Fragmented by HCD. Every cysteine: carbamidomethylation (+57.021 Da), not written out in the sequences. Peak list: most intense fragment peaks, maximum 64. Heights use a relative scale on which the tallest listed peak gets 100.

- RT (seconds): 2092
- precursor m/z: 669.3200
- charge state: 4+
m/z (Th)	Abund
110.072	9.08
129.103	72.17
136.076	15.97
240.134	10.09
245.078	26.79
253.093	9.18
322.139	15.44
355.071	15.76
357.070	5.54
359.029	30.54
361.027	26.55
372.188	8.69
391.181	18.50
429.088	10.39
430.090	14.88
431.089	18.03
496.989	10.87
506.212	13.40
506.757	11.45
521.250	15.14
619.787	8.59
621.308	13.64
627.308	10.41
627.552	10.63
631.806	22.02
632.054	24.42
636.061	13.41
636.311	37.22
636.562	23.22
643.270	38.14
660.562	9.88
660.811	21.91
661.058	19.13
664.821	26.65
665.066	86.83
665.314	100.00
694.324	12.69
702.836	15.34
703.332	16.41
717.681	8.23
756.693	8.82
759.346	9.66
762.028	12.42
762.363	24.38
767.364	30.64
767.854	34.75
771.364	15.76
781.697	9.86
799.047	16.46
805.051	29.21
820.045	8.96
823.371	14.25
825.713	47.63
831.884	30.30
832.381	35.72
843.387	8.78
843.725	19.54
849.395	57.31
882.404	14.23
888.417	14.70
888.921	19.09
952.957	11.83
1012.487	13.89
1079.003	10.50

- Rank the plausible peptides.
  1) KAGDFHRNDSIYEELQKHDKED (confidence 99%)

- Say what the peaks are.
  Imm-H: 110.072
Imm-Y: 136.076
b3-NH3: 240.134
y2-H2O: 245.078
int. HD: 253.093
y5++: 322.139
b4: 372.188
y3: 391.181
y4: 506.212
y8++: 506.757
b9++: 521.250
b11++: 621.308
y5: 643.270
precursor-H2O++++: 664.821
precursor-NH3++++: 665.066
precursor-NH3++++ isotope: 665.314
b12-NH3++: 694.324
b12++: 702.836
b12++ isotope: 703.332
b19+++: 762.028
b19+++ isotope: 762.363
b13++: 767.364
y6: 771.364
b14-NH3++: 823.371
y20+++: 825.713
b14++: 831.884
b14++ isotope: 832.381
y21+++: 849.395
y7-NH3: 882.404
b15++: 888.417
b15++ isotope: 888.921

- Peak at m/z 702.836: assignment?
  It is b12++ at m/z 702.836: the first 12 residues (KAGDFHRNDSIY), charge 2+.

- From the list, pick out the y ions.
  y3, y4, y5, y6, y8, y20 and y21.

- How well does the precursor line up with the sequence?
  The expected m/z is 669.3178, making the error +3.4 ppm.

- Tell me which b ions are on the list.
  b4, b9, b11, b12, b13, b14, b15 and b19.